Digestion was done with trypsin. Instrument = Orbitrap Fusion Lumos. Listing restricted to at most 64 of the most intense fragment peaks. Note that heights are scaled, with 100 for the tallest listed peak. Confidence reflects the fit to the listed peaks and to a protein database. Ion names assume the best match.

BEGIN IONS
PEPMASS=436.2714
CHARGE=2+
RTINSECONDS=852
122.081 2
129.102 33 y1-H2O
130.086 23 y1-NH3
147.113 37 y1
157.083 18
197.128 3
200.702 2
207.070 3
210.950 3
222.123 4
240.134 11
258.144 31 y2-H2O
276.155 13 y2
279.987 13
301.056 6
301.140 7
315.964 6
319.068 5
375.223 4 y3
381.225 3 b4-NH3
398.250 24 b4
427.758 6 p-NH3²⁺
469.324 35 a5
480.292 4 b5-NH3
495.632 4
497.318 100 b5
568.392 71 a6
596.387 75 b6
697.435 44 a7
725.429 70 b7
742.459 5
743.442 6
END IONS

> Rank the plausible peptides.
RVAAVVEK - 90%

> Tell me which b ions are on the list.
b4, b5, b6 and b7.

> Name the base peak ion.
m/z 497.318 is identified as b5, representing the first 5 residues (RVAAV), charge 1+.

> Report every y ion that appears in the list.
y1, y2 and y3.